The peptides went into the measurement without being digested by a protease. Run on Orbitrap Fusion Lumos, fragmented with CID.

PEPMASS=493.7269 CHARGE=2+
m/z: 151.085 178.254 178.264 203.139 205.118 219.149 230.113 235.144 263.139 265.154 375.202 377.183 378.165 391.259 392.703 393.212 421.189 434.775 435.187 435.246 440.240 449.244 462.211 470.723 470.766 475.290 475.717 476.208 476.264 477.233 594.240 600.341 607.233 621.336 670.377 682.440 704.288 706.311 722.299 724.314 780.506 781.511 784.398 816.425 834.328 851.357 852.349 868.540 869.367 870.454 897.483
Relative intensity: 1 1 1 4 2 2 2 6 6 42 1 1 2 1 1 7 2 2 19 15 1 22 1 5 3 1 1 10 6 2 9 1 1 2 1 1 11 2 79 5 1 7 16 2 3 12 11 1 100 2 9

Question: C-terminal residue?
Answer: Valine, i.e. V.

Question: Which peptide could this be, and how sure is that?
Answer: YVDDTQFV
Probability correct: 99%
Lower-ranked matches: none found

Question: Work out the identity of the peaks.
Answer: int. TQ 230.113; a2 235.144; b2 263.139; y2 265.154; y3-18 375.202; int. TQF 377.183; b3 378.165; y3 393.212; y4-17 477.233; b5 594.240; b6-18 704.288; y6-18 706.311; b6 722.299; y6 724.314; b7-18 851.357; b7 869.367